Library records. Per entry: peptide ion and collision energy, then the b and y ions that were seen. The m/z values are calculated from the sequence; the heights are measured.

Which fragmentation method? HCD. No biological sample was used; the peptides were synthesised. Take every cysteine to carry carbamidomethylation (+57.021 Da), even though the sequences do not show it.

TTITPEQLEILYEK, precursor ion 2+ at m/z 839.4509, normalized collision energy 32
147.113	11	y1
203.103	67	b2
276.155	16	y2
316.187	29	b3
417.234	37	b4
439.219	29	y3
552.303	34	y4
631.337	53	y10(2+)
665.387	24	y5
681.861	17	y11(2+)
794.429	21	y6
907.513	19	y7
1035.572	16	y8
1164.615	12	y9
1261.667	100	y10
1362.715	27	y11
1475.799	5	y12

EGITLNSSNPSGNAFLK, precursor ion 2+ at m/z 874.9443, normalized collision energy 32
147.113	10	y1
187.071	18	b2
260.197	10	y2
300.155	14	b3
401.203	18	b4
407.265	12	y3
417.229	3	y8(2+)
478.302	9	y4
514.287	4	b5
592.345	5	y5
649.367	16	y6
736.399	8	y7
833.452	100	y8
947.495	22	y9
1034.526	29	y10
1121.559	33	y11
1235.601	55	y12
1348.686	19	y13
1449.733	11	y14

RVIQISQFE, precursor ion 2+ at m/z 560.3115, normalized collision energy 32
148.060	32	y1
249.163	7	b4(2+)
256.177	2	b2
295.129	55	y2
305.705	2	b5(2+)
349.221	7	b6(2+)
369.261	16	b3
486.785	5	b8(2+)
497.319	45	b4
510.219	3	y4
610.404	35	b5
697.436	24	b6
825.494	100	b7
972.562	15	b8

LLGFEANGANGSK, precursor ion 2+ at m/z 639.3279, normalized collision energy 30
147.113	12	y1
227.175	32	b2
234.145	2	y2
284.197	20	b3
291.166	4	y3
405.209	9	y4
424.199	2	y9(2+)
431.265	2	b4
476.246	4	y5
497.733	3	y10(2+)
533.268	17	y6
582.786	5	y12(2+)
647.311	22	y7
718.348	39	y8
847.390	40	y9
994.459	13	y10
1051.480	100	y11
1164.564	7	y12

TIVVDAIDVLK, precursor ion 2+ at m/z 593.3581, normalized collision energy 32
147.113	6	y1
215.139	92	b2
260.197	7	y2
314.207	23	b3
359.265	11	y3
474.292	16	y4
587.376	8	y5
658.413	20	y6
773.440	61	y7
872.509	68	y8
971.577	100	y9

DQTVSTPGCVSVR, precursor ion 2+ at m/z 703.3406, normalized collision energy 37
175.119	20	y1
244.093	72	b2
274.187	3	y2
345.140	31	b3
361.219	8	y3
387.700	7	y7(2+)
444.209	1	b4
460.288	5	y4
620.318	3	y5
677.340	8	y6
774.393	100	y7
875.440	22	y8
962.472	97	y9
1061.541	24	y10
1162.589	17	y11

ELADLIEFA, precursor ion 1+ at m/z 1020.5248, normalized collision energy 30
237.123	14	y2
243.134	49	b2
314.171	8	b3
366.166	6	y3
429.198	96	b4
479.250	5	y4
542.282	100	b5
655.366	20	b6
784.409	8	b7

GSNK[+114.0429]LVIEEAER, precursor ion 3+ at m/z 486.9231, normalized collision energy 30
145.061	3	b2
175.119	13	y1
251.124	2	b4(2+)
304.162	6	y2
307.666	2	b5(2+)
373.688	7	y6(2+)
375.199	26	y3
501.242	15	b4
504.241	53	y4
614.326	36	b5
633.284	100	y5
713.394	43	b6
746.368	70	y6
826.478	6	b7
845.436	15	y7
958.520	5	y8

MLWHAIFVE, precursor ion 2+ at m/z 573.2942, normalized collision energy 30
148.060	100	y1
245.132	5	b2
247.129	44	y2
376.699	4	b6(2+)
394.197	5	y3
450.233	7	b7(2+)
568.270	11	b4
639.307	51	b5
752.391	80	b6
899.460	92	b7
901.457	8	y7
998.528	15	b8

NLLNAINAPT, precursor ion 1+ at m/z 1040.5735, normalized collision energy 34
217.118	47	y2
228.134	88	b2
288.155	8	y3
341.218	60	b3
455.261	26	b4
526.298	100	b5
639.382	9	b6
753.425	2	b7
824.462	12	b8

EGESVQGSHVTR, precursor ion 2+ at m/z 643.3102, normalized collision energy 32
175.119	10	y1
187.071	10	b2
276.167	18	y2
316.114	10	b3
375.235	10	y3
392.707	7	y7(2+)
403.146	6	b4
442.241	8	y8(2+)
485.757	14	y9(2+)
502.214	2	b5
512.294	15	y4
550.278	4	y10(2+)
578.789	8	y11(2+)
599.326	12	y5
630.273	2	b6
656.347	84	y6
784.406	100	y7
883.474	21	y8
911.385	2	b9
970.506	27	y9
1010.454	3	b10
1099.549	3	y10